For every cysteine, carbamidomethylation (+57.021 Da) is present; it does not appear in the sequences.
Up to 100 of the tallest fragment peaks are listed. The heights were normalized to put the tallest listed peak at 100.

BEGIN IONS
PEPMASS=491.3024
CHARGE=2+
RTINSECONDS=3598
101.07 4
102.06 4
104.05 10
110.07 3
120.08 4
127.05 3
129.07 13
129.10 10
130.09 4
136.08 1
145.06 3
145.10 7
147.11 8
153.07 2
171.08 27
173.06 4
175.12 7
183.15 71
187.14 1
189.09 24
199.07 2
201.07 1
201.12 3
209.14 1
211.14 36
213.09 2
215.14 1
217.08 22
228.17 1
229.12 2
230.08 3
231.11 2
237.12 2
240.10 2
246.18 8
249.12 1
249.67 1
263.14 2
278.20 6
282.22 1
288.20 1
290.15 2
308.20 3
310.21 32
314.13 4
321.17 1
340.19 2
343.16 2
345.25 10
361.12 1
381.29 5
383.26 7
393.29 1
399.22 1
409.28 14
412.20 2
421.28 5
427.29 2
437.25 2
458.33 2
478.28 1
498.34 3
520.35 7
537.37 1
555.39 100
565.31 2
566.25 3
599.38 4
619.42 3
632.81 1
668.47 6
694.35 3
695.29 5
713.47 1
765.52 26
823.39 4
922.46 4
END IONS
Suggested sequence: TDPIPIVVK
How sure: firm
Other candidates: n/a
Modifications: none
Elemental formula: C46H80N10O13
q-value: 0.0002
Order taken from the database: T1-D2
Fragment matches: 129.10 [y(1)-H2O], 130.09 [y(1)-NH3], 147.11 [y(1)], 189.09 [a(2)], 199.07 [b(2)-H2O], 217.08 [b(2)], 228.17 [y(2)-H2O], 246.18 [y(2)], 278.20 [y(5)²⁺], 308.20 [internal-PIP], 310.21 [internal-PIV], 314.13 [b(3)], 345.25 [y(3)], 383.26 [y(7)²⁺], 409.28 [internal-PIVV], 421.28 [internal-PIPI], 458.33 [y(4)], 520.35 [internal-PIPIV], 555.39 [y(5)], 619.42 [internal-PIPIVV], 668.47 [y(6)], 765.52 [y(7)]

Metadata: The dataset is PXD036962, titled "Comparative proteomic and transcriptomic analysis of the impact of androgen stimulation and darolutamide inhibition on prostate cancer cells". organism=Homo sapiens. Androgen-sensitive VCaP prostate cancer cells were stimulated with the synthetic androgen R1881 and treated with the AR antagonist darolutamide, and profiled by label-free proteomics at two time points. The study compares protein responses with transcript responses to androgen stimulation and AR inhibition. Sample conditions: strain: VCaP; material: prostate cancer cell line. Peptides were generated by digestion with trypsin. The measurements used Q Exactive Plus as the mass spectrometer and HCD for fragmentation.